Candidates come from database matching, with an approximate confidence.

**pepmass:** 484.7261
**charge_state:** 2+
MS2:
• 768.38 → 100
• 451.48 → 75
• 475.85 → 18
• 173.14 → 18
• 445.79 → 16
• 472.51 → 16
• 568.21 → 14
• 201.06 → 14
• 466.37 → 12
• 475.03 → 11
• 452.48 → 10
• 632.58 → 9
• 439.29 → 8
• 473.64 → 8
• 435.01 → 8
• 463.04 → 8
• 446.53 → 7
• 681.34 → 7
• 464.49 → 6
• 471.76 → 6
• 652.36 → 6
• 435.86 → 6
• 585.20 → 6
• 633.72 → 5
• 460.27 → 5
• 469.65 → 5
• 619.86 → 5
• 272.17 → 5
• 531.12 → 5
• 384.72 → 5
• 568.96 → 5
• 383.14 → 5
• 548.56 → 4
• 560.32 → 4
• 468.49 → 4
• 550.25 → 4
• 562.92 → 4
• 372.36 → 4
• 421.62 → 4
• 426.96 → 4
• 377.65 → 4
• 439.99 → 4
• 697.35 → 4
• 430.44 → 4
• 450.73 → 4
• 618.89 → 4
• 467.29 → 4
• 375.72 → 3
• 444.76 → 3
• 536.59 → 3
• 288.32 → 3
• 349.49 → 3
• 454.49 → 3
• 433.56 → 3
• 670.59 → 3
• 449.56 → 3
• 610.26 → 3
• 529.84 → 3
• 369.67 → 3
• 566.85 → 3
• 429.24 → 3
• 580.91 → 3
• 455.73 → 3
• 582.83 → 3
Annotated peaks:
y6 768.38
precursor-H2O++ 475.85
a2 173.14
y4 568.21
b2 201.06
y3 439.29
y5 681.34
y2 272.17
y4-H2O 550.25
b6 697.35
Top hit: SISIES(ph)PR, 99%
Modifications: phosphorylation on S6; Calculated mass: 967.4376 Da; Intensity explained: 35%; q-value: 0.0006; Precursor neutral mass: 967.438 Da

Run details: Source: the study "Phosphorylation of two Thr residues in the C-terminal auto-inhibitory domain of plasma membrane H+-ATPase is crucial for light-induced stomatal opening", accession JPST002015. Species sampled: Arabidopsis thaliana. Sample details: material: guard cell protoplasts; extract: phosphopeptides (HAMMOC enrichment). The protein sample was treated with trypsin for digestion. MS/MS acquired on LTQ Orbitrap. MS2 resolution: low (0.5 m/z tolerance).